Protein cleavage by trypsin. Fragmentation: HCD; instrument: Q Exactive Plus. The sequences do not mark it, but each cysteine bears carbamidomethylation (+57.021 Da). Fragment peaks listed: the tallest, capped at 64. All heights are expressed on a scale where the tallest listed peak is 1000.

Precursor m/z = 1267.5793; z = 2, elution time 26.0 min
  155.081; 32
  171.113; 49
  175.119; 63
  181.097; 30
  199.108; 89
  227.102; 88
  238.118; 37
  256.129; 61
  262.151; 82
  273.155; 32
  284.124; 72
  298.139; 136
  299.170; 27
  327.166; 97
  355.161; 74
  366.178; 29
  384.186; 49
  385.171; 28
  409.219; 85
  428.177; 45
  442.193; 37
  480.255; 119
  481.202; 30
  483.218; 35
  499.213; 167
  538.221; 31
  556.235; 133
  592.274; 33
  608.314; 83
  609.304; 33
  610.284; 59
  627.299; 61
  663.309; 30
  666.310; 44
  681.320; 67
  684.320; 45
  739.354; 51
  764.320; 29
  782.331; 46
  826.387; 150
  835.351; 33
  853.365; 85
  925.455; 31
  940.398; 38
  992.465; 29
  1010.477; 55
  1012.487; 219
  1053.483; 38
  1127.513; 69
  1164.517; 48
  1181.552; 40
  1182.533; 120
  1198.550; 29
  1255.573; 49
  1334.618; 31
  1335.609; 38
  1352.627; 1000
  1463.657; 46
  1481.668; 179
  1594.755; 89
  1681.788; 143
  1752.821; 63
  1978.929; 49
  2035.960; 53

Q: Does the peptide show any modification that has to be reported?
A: No, nothing to report.

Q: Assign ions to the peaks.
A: 155.081 int. GP, 171.113 int. PT-CO, 175.119 y1, 181.097 int. PT-H2O, 199.108 int. PT, 227.102 int. PE, 238.118 int. PTG-H2O, 256.129 int. PTG, 262.151 y2, 284.124 int. GPE, 298.139 int. PEA, 327.166 int. PTGA, 355.161 int. AGPE, 384.186 int. PTGAG, 385.171 int. PEAS, 409.219 y3, 428.177 b5, 480.255 y4, 481.202 b6-H2O, 499.213 b6, 538.221 b7-H2O, 556.235 b7, 608.314 y5, 627.299 int. PEASLE, 739.354 y6, 764.320 b9-H2O, 782.331 b9, 826.387 y7, 835.351 b10-H2O, 853.365 b10, 925.455 y8, 940.398 b11, 1012.487 y9, 1053.483 b12, 1127.513 y10, 1164.517 b13-H2O, 1181.552 y24 2+, 1182.533 b13, 1198.550 y11, 1255.573 y12, 1334.618 y13-H2O, 1335.609 y13-NH3, 1352.627 y13, 1463.657 y14-H2O, 1481.668 y14, 1594.755 y15, 1681.788 y16, 1752.821 y17, 1978.929 y19

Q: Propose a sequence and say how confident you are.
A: GDPTGAGPEASLEPGADSVSMQAFSR
Estimated confidence: confident, 99%

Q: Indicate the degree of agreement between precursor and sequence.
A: theoretical_mz=1267.5768; error=+2.0 ppm.